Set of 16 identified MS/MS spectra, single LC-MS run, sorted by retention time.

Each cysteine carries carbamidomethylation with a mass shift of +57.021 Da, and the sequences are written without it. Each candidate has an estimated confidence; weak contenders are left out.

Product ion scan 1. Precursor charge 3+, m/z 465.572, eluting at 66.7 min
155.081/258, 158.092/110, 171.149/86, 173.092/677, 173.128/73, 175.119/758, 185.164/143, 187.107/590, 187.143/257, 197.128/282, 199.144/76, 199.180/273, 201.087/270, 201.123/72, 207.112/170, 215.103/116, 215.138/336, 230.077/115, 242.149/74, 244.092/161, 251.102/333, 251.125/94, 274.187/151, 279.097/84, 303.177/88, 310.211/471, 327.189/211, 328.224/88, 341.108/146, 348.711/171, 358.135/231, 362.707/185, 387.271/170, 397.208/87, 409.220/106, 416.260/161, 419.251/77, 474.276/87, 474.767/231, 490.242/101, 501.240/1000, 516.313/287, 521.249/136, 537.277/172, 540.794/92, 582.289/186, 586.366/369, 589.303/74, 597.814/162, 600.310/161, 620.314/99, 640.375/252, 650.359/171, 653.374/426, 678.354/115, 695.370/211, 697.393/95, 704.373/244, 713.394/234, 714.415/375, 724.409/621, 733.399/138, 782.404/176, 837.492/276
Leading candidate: AENDQLAHELVR (very high)
Modifications: none | Bond coverage: 9 of 11 | Species: Ruegeria pomeroyi | Residues the ladder does not order: A1-E2, D4-Q5
Peaks accounted for: y1+ = 175.119, y2+ = 274.187, y3+ = 387.271, y4+ = 516.313, y5+ = 653.374, y5++ = 327.189, y6+ = 724.409, y6++ = 362.707, y7+ = 837.492, y7++ = 419.251, y9++ = 540.794, y10++ = 597.814, b2+ = 201.087, y1-NH3+ = 158.092, y8-H2O++ = 474.276, y8-NH3++ = 474.767, y10-NH3++ = 589.303, a2+ = 173.092, int NDQ = 358.135
Looks chimeric with: LTLVPGGDR (2+, m/z 464.27): b2+ = 215.138, b3+ = 328.224, y5+ = 501.240, y6+ = 600.310, y7+ = 713.394

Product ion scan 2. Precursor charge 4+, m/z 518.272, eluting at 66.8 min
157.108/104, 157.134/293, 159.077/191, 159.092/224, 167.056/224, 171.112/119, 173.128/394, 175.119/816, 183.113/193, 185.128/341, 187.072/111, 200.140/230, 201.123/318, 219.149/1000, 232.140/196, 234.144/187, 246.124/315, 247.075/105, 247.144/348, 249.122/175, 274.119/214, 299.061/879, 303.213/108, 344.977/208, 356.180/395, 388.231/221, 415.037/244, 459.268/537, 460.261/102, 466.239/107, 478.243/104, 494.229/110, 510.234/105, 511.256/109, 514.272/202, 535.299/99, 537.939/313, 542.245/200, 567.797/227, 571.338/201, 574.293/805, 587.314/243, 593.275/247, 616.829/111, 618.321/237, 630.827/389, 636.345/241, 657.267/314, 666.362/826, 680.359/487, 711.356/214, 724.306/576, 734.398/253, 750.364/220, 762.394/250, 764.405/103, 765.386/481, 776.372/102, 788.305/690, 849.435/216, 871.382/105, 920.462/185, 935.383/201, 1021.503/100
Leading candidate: RPFAYVRPGESVHDAVNR (high)
Modifications: none | Bond coverage: 8 of 17 | Species: Ruegeria pomeroyi | Residues the ladder does not order: R1-V6, R7-E10, V16-N17
Peaks accounted for: y1+ = 175.119, y3+ = 388.231, y4+ = 459.268, y5+ = 574.293, y6+ = 711.356, y6++ = 356.180, b6+ = 734.398, b10++ = 587.314, b11++ = 630.827, b12++ = 680.359, b14+++ = 537.939, y1-H2O+ = 157.108, b9-NH3++ = 514.272

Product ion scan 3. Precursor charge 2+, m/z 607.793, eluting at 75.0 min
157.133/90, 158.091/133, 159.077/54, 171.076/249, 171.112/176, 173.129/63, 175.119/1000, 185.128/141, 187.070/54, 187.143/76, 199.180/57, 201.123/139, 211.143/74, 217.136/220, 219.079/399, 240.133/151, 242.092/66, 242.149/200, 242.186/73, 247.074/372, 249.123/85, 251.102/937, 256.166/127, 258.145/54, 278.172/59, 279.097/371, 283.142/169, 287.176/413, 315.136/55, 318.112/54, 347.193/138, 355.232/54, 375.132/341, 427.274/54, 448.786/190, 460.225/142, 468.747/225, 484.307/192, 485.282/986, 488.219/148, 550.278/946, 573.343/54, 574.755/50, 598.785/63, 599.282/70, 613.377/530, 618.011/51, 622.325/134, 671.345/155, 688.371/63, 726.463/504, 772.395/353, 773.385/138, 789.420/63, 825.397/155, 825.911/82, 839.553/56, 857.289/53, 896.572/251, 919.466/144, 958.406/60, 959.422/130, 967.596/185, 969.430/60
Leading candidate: DYFTDEIRR (very high)
Modifications: none | Bond coverage: 6 of 8 | Species: Ruegeria pomeroyi | Residues the ladder does not order: E6-R8
Peaks accounted for: y1+ = 175.119, y4+ = 573.343, y4++ = 287.176, y5+ = 688.371, y6+ = 789.420, y7++ = 468.747, y8++ = 550.278, b2+ = 279.097, y1-NH3+ = 158.091, y3-NH3+ = 427.274, y4-H2O++ = 278.172, y5-NH3+ = 671.345, y6-NH3+ = 772.395, y7-NH3+ = 919.466, a2+ = 251.102, parent-H2O++ = 598.785, parent-NH3++ = 599.282
Looks chimeric with: DMAGLLKPAAAR (2+, m/z 607.34): b2+ = 247.074, b3+ = 318.112, b4+ = 375.132, y5+ = 485.282, b5+ = 488.219, y6+ = 613.377, y7+ = 726.463, y10+ = 967.596

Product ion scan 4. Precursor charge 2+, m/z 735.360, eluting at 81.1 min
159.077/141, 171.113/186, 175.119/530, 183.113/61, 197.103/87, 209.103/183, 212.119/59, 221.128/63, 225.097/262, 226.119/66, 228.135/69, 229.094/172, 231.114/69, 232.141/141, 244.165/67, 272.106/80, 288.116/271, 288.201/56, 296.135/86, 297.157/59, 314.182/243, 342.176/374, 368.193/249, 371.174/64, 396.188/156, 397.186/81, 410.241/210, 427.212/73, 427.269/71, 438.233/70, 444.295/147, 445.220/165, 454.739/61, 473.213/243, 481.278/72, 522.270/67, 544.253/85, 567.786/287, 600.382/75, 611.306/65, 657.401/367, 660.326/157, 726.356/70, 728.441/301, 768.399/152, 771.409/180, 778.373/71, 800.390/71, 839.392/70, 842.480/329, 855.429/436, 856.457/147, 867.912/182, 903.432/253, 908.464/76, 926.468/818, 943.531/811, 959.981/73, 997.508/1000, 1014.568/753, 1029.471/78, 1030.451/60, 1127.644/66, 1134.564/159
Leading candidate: FTSHAASFVAFER (very high)
Modifications: none | Bond coverage: 8 of 12 | Species: Ruegeria pomeroyi | Residues the ladder does not order: F1-T2, F8-V9, A10-E12
Peaks accounted for: y1+ = 175.119, y4+ = 522.270, y6+ = 768.399, y7+ = 855.429, y8+ = 926.468, y9+ = 997.508, y10+ = 1134.564, y10++ = 567.786, y11++ = 611.306, b4+ = 473.213, b5+ = 544.253, y8-H2O+ = 908.464, y8-H2O++ = 454.739, b2-H2O+ = 231.114, a2+ = 221.128, a4+ = 445.220, parent-H2O++ = 726.356, int SHA = 296.135
Looks chimeric with: IGGNLATNAGGVGVLR (2+, m/z 734.91): b2+ = 171.113, b3+ = 228.135, y2+ = 288.201, b4+ = 342.176, y4+ = 444.295, y6+ = 600.382, y7+ = 657.401, y8+ = 728.441, y9+ = 842.480, y10+ = 943.531, y11+ = 1014.568, y12+ = 1127.644

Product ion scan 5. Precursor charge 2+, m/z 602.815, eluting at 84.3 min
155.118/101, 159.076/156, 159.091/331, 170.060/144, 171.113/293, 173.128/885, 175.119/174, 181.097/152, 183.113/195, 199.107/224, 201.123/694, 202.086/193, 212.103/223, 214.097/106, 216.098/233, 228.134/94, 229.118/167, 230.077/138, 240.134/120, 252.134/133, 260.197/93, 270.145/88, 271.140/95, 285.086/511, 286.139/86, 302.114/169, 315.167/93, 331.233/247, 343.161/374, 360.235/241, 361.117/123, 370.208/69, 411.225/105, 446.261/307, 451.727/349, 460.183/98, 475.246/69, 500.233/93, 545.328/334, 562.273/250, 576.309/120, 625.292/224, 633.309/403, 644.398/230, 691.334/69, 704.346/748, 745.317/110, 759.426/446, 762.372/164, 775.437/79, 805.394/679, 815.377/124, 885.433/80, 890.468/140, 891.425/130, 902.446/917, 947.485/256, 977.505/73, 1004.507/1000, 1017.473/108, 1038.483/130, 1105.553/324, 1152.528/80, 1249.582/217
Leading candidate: VTGGMDVVDAIK (very high)
Modifications: none | Bond coverage: 10 of 11 | Species: Ruegeria pomeroyi | Residues the ladder does not order: I11-K12
Peaks accounted for: y2+ = 260.197, y3+ = 331.233, y4+ = 446.261, y5+ = 545.328, y6+ = 644.398, y7+ = 759.426, y8+ = 890.468, y9+ = 947.485, y10+ = 1004.507, y11+ = 1105.553, b2+ = 201.123, b4+ = 315.167, b2-H2O+ = 183.113, b3-H2O+ = 240.134, a2+ = 173.128, int TGG = 216.098, int VDA = 286.139, int GGMD = 361.117
Looks chimeric with: INDIVPNFEADTDKGR (3+, m/z 601.97): y1+ = 175.119, b2+ = 228.134, b3+ = 343.161, y3+ = 360.235, y5+ = 576.309, y6+ = 691.334, y7+ = 762.372, y9+ = 1038.483, y10+ = 1152.528, y11+ = 1249.582

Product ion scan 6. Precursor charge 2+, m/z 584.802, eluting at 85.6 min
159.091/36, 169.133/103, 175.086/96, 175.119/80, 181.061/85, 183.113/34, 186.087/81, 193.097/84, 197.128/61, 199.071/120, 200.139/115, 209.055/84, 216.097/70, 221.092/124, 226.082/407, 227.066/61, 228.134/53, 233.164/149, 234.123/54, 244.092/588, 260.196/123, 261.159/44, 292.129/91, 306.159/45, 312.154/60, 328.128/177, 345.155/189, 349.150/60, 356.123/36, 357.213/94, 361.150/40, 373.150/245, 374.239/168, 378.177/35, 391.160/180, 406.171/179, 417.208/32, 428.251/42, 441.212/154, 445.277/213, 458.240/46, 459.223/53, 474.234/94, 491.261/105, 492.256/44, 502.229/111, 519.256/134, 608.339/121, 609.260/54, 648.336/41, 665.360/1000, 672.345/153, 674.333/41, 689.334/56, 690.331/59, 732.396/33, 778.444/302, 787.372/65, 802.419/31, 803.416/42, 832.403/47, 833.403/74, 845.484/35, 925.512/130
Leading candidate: ENFIGYANIK (very high)
Modifications: none | Bond coverage: 7 of 9 | Species: Ruegeria pomeroyi | Residues the ladder does not order: E1-N2, I9-K10
Peaks accounted for: y2+ = 260.196, y3+ = 374.239, y4+ = 445.277, y5+ = 608.339, y6+ = 665.360, y7+ = 778.444, y8+ = 925.512, b2+ = 244.092, b3+ = 391.160, y3-NH3+ = 357.213, y4-NH3+ = 428.251, y6-NH3+ = 648.336, b2-H2O+ = 226.082, b2-NH3+ = 227.066, b3-H2O+ = 373.150, a2+ = 216.097, int AN = 186.087, int GY-CO = 193.097, int NI-CO = 200.139, int GY = 221.092, int NI = 228.134, int FI-CO = 233.164, int FI = 261.159, int GYA = 292.129, int YAN = 349.150, int GYAN = 406.171

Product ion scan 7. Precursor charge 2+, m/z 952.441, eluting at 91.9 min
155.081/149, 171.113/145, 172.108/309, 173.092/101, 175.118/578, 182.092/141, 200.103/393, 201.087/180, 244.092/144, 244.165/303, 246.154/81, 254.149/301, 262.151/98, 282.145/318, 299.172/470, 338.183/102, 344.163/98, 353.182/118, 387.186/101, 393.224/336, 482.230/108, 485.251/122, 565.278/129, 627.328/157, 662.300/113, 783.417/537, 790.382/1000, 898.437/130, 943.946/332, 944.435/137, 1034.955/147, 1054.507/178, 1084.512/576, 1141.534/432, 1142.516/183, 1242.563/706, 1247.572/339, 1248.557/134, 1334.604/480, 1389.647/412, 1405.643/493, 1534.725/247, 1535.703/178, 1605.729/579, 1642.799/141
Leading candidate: QAVAEASYGEDGVAAFYR (very high)
Modifications: none | Bond coverage: 12 of 17 | Species: Ruegeria pomeroyi | Residues the ladder does not order: Q1-A2, A4-E5, G9-E10, G12-V13
Peaks accounted for: y1+ = 175.118, y2+ = 338.183, y3+ = 485.251, y5+ = 627.328, y7+ = 783.417, y8+ = 898.437, y10+ = 1084.512, y11+ = 1247.572, y12+ = 1334.604, y13+ = 1405.643, y15+ = 1605.729, b2+ = 200.103, b3+ = 299.172, b2-H2O+ = 182.092, b3-NH3+ = 282.145, b4-NH3+ = 353.182, b5-NH3+ = 482.230, a2+ = 172.108, int AV = 171.113, int AE-CO = 173.092, int AE = 201.087

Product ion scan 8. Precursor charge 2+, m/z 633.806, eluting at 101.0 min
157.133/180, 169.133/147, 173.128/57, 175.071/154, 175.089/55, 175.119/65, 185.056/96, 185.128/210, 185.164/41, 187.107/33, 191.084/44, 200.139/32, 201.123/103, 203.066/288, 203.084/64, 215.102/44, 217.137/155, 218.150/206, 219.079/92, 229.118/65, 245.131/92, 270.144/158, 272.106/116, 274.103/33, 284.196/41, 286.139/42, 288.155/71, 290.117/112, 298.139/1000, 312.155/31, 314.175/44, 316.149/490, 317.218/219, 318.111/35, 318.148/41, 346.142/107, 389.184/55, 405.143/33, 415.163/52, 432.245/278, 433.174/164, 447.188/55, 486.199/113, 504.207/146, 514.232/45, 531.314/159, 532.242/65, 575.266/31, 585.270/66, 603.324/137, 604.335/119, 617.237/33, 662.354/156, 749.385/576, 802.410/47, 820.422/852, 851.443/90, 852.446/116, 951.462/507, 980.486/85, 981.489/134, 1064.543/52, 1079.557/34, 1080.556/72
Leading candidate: DSLMASMVDVAK (very high)
Modifications: none | Bond coverage: 9 of 11 | Species: Ruegeria pomeroyi | Residues the ladder does not order: D1-S2, A11-K12
Peaks accounted for: y2+ = 218.150, y3+ = 317.218, y4+ = 432.245, y5+ = 531.314, y6+ = 662.354, y7+ = 749.385, y8+ = 820.422, y9+ = 951.462, y10+ = 1064.543, b2+ = 203.066, b3+ = 316.149, b4+ = 447.188, y2-H2O+ = 200.139, y2-NH3+ = 201.123, y8-H2O+ = 802.410, b2-H2O+ = 185.056, b3-H2O+ = 298.139, a2+ = 175.071, a3+ = 288.155, int MA-CO = 175.089, int VD-CO = 187.107, int SM-CO = 191.084, int MA = 203.084, int VD = 215.102, int LM-CO = 217.137, int SM = 219.079, int LM = 245.131, int MAS-H2O = 272.106, int DVA = 286.139, int MAS = 290.117, int SMV = 318.148, int MVD = 346.142, int ASMV = 389.184, int SMVD = 433.174

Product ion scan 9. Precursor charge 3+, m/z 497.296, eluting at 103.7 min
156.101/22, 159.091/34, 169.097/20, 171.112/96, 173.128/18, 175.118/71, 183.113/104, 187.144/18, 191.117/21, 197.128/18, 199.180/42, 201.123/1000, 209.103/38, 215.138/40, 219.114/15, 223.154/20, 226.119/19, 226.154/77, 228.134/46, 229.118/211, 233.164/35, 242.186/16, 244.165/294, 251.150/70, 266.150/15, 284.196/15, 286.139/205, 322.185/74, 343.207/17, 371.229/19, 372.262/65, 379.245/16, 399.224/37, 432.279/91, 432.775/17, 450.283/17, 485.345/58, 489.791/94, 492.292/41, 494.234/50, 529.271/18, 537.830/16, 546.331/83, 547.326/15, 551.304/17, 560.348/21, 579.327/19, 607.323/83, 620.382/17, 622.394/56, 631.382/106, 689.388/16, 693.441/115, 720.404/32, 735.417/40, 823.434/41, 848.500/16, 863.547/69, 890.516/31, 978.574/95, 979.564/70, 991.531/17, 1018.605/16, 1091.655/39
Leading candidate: DLGLIDGIAHLKPK (very high)
Modifications: none | Bond coverage: 10 of 13 | Species: Ruegeria pomeroyi | Residues the ladder does not order: D1-L2, G7-I8, P13-K14
Peaks accounted for: y2+ = 244.165, y3+ = 372.262, y4+ = 485.345, y5+ = 622.394, y6+ = 693.441, y8+ = 863.547, y8++ = 432.279, y9+ = 978.574, y9++ = 489.791, y10+ = 1091.655, y10++ = 546.331, y12++ = 631.382, b2+ = 229.118, b3+ = 286.139, b4+ = 399.224, y2-H2O+ = 226.154, a2+ = 201.123, a4+ = 371.229, int LG = 171.112, int AH = 209.103, int HL-CO = 223.154, int LK = 242.186, int HL = 251.150, int LGL = 284.196, int IAH = 322.185, int HLK = 379.245, int AHLK = 450.283

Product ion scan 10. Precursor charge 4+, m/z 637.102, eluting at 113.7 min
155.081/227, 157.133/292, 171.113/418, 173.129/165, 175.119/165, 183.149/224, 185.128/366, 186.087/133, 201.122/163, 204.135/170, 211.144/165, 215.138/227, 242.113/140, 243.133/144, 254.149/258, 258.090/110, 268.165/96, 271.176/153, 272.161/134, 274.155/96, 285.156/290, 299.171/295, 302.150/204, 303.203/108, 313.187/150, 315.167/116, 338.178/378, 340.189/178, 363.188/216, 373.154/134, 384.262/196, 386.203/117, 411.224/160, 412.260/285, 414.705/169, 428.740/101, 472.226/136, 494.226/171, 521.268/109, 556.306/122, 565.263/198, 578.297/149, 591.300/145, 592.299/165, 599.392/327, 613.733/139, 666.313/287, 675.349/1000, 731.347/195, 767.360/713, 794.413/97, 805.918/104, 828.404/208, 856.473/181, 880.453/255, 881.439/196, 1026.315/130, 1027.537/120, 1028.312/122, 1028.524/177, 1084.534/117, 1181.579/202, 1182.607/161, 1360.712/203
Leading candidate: IAAGVPIEAISQVSHQVAVPGSMVGK (high)
Modifications: none | Bond coverage: 8 of 25 | Species: Ruegeria pomeroyi | Residues the ladder does not order: I1-A2, A3-G4, P6-I10, S11-V19, G21-M23, G25-K26
Peaks accounted for: y2+ = 204.135, y3+ = 303.203, y6+ = 578.297, y7+ = 675.349, y7++ = 338.178, y16++ = 805.918, b2+ = 185.128, b4+ = 313.187, b5+ = 412.260, a2+ = 157.133, a5+ = 384.262, int PGS = 242.113, int GVP = 254.149, int AVP = 268.165, int QVA = 299.171, int SQV = 315.167, int PIE = 340.189, int PGSM = 373.154, int PIEA = 411.224, int PGSMV = 472.226
Looks chimeric with: GITVNAVAPGFITTAMTDK (3+, m/z 636.34): b2+ = 171.113, b3+ = 272.161, y3+ = 363.188, y4+ = 494.226, b6+ = 556.306, y5+ = 565.263, y6+ = 666.313, y7+ = 767.360, y10+ = 1084.534, y11+ = 1181.579

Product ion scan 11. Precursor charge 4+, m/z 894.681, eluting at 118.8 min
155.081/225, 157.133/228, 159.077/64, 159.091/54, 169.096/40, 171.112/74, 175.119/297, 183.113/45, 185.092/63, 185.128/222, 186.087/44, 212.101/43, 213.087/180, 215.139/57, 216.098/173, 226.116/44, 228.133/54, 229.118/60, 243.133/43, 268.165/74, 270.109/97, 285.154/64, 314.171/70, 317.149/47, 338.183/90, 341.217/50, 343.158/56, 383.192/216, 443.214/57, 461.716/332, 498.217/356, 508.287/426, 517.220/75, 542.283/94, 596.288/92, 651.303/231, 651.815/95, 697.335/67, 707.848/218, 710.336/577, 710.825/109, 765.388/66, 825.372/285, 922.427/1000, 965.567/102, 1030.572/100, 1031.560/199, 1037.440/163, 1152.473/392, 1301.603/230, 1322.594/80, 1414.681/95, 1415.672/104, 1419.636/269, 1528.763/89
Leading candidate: ALEEVMQEDKQILLSSQVDPGIDDPDSDGIYR (very high)
Modifications: none | Bond coverage: 14 of 31 | Species: Ruegeria pomeroyi | Residues the ladder does not order: A1-L2, M6-Q11, L13-D19, G21-I22, D26-D28, G29-I30
Peaks accounted for: y1+ = 175.119, y2+ = 338.183, y4+ = 508.287, y7+ = 825.372, y8+ = 922.427, y8++ = 461.716, y10+ = 1152.473, y12+ = 1322.594, y13+ = 1419.636, b2+ = 185.128, b3+ = 314.171, b4+ = 443.214, b5+ = 542.283, b11+ = 1301.603, b11++ = 651.303, b12+ = 1414.681, b12++ = 707.848, a2+ = 157.133, int PG = 155.081, int GI = 171.112, int DP-CO = 185.092, int DP = 213.087, int LE-CO = 215.139, int SQ = 216.098, int QV = 228.133, int EV = 229.118, int LE = 243.133, int PGI = 268.165, int DPG = 270.109, int QVD = 343.158, int DPGI = 383.192, int PGIDD = 498.217

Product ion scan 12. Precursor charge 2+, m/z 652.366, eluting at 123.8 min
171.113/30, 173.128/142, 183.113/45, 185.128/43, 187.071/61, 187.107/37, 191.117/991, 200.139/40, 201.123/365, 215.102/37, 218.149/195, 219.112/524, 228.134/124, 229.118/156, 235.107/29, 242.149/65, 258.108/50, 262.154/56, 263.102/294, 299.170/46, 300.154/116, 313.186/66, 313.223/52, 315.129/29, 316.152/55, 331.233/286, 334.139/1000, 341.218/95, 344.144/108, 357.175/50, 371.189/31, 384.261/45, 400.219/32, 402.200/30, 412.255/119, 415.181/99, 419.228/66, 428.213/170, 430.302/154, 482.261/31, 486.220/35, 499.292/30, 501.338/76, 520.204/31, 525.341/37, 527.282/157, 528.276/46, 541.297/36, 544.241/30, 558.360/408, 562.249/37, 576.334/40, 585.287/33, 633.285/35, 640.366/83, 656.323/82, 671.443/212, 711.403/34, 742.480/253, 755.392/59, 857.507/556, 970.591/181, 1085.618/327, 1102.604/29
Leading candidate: AFDIDALGAVLAK (very high)
Modifications: none | Bond coverage: 10 of 12 | Species: Ruegeria pomeroyi | Residues the ladder does not order: A1-F2, A12-K13
Peaks accounted for: y2+ = 218.149, y3+ = 331.233, y4+ = 430.302, y5+ = 501.338, y6+ = 558.360, y7+ = 671.443, y8+ = 742.480, y9+ = 857.507, y10+ = 970.591, y11+ = 1085.618, b2+ = 219.112, b3+ = 334.139, b5+ = 562.249, b6+ = 633.285, y2-H2O+ = 200.139, y2-NH3+ = 201.123, y3-H2O+ = 313.223, b5-H2O+ = 544.241, a2+ = 191.117, int LG = 171.113, int AL = 185.128, int DA = 187.071, int GAV = 228.134, int DI = 229.118, int FD-CO = 235.107, int ALG = 242.149, int FD = 263.102, int IDA = 300.154, int ALGA = 313.186, int LGAV = 341.218, int DID = 344.144, int DALG = 357.175, int DIDA = 415.181

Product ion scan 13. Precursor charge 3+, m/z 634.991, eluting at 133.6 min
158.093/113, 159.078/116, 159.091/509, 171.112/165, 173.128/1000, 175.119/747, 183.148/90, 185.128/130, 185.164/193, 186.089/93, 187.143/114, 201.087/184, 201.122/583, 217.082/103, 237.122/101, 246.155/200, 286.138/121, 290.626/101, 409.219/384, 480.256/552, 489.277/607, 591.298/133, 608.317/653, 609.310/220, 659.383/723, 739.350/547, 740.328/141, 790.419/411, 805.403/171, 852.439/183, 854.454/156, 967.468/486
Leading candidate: TVTYSASLLDLMQAYAR (very high)
Modifications: none | Bond coverage: 9 of 16 | Species: Ruegeria pomeroyi | Residues the ladder does not order: T1-V2, T3-L9
Peaks accounted for: y1+ = 175.119, y2+ = 246.155, y3+ = 409.219, y4+ = 480.256, y5+ = 608.317, y6+ = 739.350, y7+ = 852.439, y8+ = 967.468, b2+ = 201.122, y1-NH3+ = 158.093, b8-H2O+ = 805.403, a2+ = 173.128, int SA = 159.078

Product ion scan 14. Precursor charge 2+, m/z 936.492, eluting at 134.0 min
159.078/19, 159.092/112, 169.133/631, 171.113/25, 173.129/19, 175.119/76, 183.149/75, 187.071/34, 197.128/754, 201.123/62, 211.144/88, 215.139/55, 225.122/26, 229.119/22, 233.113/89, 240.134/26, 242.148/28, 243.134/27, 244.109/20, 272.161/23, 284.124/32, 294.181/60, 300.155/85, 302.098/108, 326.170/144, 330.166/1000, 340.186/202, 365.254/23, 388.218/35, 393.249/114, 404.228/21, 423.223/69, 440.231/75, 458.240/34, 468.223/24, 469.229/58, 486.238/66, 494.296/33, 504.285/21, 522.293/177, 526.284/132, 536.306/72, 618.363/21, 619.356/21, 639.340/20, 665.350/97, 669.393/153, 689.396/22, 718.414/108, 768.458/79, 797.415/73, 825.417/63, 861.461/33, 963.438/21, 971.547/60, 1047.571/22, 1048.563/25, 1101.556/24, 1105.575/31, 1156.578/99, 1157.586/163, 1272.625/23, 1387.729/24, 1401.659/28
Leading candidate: ELGWPLEPVEPVPVPVD (high)
Modifications: none | Bond coverage: 7 of 16 | Species: Ruegeria pomeroyi | Residues the ladder does not order: E1-L2, P5-E7, P8-V12, P13-V14, V16-D17
Peaks accounted for: y2+ = 233.113, y3+ = 330.166, y5+ = 526.284, y10+ = 1047.571, b2+ = 243.134, b3+ = 300.155, b4+ = 486.238, b7+ = 825.417, b2-H2O+ = 225.122, b4-H2O+ = 468.223, a2+ = 215.139, a3+ = 272.161, a4+ = 458.240, a7+ = 797.415, int PVP = 294.181, int EPV = 326.170, int PLE = 340.186, int PVPV = 393.249, int PVEP = 423.223, int PVEPV = 522.293, int PLEPV = 536.306, int PLEPVE = 665.350, imm(W) = 159.092
Looks chimeric with: DADYAPVYTDTLSLDMGTIVPAISGPK (3+, m/z 937.46): b2+ = 187.071, b3+ = 302.098, y4+ = 388.218, y7+ = 669.393, y8+ = 768.458

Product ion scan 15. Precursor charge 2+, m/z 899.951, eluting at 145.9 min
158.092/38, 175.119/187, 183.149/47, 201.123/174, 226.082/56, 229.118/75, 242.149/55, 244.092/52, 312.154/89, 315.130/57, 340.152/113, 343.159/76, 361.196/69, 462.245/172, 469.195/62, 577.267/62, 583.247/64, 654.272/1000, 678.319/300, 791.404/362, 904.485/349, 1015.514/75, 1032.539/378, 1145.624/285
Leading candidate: (-17.03)-QEVENALQIITDTWR (very high)
Modifications: cyclisation to pyroglutamate on the N-terminus | Bond coverage: 12 of 14 | Species: Ruegeria pomeroyi | Residues the ladder does not order: Q1-V3
Peaks accounted for: y1+ = 175.119, y2+ = 361.196, y3+ = 462.245, y4+ = 577.267, y5+ = 678.319, y6+ = 791.404, y7+ = 904.485, y8+ = 1032.539, y9+ = 1145.624, b3+ = 340.152, b4+ = 469.195, b5+ = 583.247, b6+ = 654.272, y1-NH3+ = 158.092, y8-NH3+ = 1015.514, a3+ = 312.154, int EV-CO = 201.123, int EN-H2O = 226.082, int EV = 229.118, int LQ = 242.149, int EN = 244.092, int ENA = 315.130, int VEN = 343.159

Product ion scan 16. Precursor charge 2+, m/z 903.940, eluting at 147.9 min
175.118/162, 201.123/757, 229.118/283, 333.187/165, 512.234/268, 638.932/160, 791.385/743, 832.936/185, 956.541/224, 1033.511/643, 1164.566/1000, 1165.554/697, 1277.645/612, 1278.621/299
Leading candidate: DLETALMELSEELASR (high)
Modifications: none | Bond coverage: 7 of 15 | Species: Ruegeria pomeroyi | Residues the ladder does not order: D1-L2, E3-A5, E8-L9, S10-L13, A14-S15
Peaks accounted for: y1+ = 175.118, y3+ = 333.187, y7+ = 791.385, y9+ = 1033.511, y10+ = 1164.566, y11+ = 1277.645, b2+ = 229.118, b5-H2O+ = 512.234, a2+ = 201.123

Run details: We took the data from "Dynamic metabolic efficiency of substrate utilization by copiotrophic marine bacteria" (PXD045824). Species listed for the study: Alteromonas macleodii and Ruegeria pomeroyi DSS-3. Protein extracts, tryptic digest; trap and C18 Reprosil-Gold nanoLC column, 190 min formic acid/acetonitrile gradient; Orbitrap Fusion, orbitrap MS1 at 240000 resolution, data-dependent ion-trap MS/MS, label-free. Sample conditions: strain: DSS-3; material: cells; medium: acetate. Cleaved with trypsin. The data come from Orbitrap Fusion.